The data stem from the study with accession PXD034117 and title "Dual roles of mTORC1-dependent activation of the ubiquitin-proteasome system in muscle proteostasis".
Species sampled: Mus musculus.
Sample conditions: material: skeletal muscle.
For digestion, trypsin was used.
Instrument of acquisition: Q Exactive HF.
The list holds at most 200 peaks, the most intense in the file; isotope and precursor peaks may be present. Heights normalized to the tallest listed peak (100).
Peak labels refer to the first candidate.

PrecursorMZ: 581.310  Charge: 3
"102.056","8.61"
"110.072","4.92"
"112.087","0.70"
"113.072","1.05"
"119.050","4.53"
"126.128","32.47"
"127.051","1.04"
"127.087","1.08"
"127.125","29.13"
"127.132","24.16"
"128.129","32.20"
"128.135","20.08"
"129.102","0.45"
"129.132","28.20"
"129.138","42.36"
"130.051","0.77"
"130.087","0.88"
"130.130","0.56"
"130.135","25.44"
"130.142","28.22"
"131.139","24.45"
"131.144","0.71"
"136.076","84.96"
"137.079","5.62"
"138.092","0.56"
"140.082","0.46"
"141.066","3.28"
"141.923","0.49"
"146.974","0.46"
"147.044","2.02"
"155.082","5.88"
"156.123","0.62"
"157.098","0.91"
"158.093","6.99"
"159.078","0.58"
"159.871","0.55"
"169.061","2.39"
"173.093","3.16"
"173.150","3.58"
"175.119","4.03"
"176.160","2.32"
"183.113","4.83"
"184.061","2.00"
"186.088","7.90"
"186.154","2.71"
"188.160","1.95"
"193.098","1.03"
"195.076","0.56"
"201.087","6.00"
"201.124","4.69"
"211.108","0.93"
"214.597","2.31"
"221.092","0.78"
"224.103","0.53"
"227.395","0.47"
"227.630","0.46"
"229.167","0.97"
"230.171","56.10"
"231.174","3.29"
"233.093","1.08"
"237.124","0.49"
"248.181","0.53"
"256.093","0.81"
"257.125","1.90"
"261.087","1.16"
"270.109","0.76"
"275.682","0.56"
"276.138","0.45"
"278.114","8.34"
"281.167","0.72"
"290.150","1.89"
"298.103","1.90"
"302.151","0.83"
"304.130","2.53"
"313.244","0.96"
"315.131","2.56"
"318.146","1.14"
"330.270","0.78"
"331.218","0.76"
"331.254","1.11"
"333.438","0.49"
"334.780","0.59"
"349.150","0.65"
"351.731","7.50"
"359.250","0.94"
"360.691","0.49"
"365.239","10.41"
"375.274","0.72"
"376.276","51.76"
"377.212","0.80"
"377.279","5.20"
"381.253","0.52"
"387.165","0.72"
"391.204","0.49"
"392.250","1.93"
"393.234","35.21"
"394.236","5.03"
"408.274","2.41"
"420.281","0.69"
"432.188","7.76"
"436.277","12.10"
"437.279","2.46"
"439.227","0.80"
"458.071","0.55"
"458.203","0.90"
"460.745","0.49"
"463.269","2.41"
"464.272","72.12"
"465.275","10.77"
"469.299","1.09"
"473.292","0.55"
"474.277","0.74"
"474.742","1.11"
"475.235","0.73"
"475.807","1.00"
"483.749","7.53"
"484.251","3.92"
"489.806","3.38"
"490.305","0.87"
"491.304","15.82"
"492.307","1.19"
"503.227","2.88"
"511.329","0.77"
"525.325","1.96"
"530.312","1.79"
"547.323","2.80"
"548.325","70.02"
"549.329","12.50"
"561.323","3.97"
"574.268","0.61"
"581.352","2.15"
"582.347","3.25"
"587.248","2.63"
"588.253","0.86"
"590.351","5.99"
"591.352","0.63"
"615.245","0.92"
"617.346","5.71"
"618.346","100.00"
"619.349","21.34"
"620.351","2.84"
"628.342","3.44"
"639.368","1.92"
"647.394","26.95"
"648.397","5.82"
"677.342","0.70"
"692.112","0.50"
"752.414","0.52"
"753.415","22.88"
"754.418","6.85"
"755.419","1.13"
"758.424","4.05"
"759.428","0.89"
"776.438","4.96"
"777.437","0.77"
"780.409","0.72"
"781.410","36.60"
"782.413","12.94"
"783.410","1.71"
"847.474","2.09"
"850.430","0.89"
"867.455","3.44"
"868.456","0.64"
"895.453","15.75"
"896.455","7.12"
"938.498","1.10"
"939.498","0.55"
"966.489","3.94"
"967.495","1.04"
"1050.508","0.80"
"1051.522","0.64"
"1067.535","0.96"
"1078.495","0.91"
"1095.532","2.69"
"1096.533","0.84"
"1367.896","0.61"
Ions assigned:
- y1, 376.276
- y2, 491.304
- y3, 548.325
- y4, 647.394
- y5, 776.438
- y6, 847.474
- b1, 393.234
- b2, 464.272
- b3, 561.323
- b4, 618.346
- b5, 781.410
- b6, 895.453
- b7, 966.489
- b8, 1095.532
- y1-NH3, 359.250
- y2-H2O, 473.292
- y2-NH3, 474.277
- y3-H2O, 530.312
- y5-H2O, 758.424
- a1, 365.239
- a2, 436.277
- a4, 590.351
- a5, 753.415
- a6, 867.455
- a7, 938.498
- a8, 1067.535
- internal PG-CO, 127.087
- internal VG-CO, 129.102
- internal PG, 155.082
- internal VG, 157.098
- internal NA-CO, 158.093
- internal AE-CO, 173.093
- internal NA, 186.088
- internal GY-CO, 193.098
- internal AE, 201.087
- internal GY, 221.092
- internal YN, 278.114
- internal NAE, 315.131
- internal PGY, 318.146
- internal YNA, 349.150
- internal PGYN, 432.188
- internal PGYNA, 503.227
- immonium E, 102.056
- immonium Y, 136.076
- intact tag, 230.171
- reporter ion, 126.128
- reporter ion, 127.125
- reporter ion, 127.132
- reporter ion, 128.129
- reporter ion, 128.135
- reporter ion, 129.132
- reporter ion, 129.138
- reporter ion, 130.130
- reporter ion, 130.135
- reporter ion, 130.142
- reporter ion, 131.139
- reporter ion, 131.144
- immonium Y+i, 137.079
- intact tag+i, 231.174
- y1+i, 377.279
- b1+i, 394.236
- a2+i, 437.279
- b2+i, 465.275
- y2+i, 492.307
- y3+i, 549.329
- a4+i, 591.352
- b4+i, 619.349
- b4+2i, 620.351
- y4+i, 648.397
- a5+i, 754.418
- a5+2i, 755.419
- y5-H2O+i, 759.428
- y5+i, 777.437
- b5+i, 782.413
- b5+2i, 783.410
- a6+i, 868.456
- b6+i, 896.455
- a7+i, 939.498
- b7+i, 967.495
- b8+i, 1096.533
First choice: [TMT6plex]-YAPGYNAEVGDK[TMT6plex]
Match confidence: almost certain
Theoretical neutral mass: 1740.9088 Da | Share of listed intensity explained: 88% | Order taken from the database: none